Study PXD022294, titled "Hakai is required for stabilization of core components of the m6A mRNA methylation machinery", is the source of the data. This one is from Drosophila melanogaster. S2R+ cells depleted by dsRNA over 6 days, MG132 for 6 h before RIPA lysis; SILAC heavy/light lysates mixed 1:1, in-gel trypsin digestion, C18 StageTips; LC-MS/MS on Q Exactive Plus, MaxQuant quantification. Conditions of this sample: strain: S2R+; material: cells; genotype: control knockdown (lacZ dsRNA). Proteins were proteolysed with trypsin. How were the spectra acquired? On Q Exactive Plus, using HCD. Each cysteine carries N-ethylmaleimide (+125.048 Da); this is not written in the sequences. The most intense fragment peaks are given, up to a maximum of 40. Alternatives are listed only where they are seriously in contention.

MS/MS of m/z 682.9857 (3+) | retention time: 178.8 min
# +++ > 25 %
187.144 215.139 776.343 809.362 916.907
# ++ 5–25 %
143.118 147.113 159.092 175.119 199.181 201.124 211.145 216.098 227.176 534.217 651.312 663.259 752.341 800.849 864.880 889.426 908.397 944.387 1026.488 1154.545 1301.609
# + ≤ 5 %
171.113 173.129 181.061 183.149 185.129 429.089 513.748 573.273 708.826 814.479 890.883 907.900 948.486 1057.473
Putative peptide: TLSQNSDFQHIIEMCR
Match confidence: 0.99
Alternative assignments: none close
Elemental formula: C86H135N25O29S2
Share of listed intensity explained: 84%
Neutral mass: 2045.935 Da
Order not fixed by the main ion series: T1-L2, S3-Q4, M14-C15
Fragment annotation:
int. LS-CO 173.129
y1 175.119
a2 187.144
int. II-CO 199.181
int. LS 201.124
b2 215.139
int. SQ 216.098
int. II 227.176
y7++ 513.748
y3 534.217
y9++ 651.312
y4 663.259
y10++ 708.826
y11++ 752.341
y5 776.343
y12-NH3++ 800.849
y12++ 809.362
y13-NH3++ 864.880
y6 889.426
y14-H2O++ 907.900
y14-NH3++ 908.397
y14++ 916.907
y7 1026.488
y8 1154.545
y9 1301.609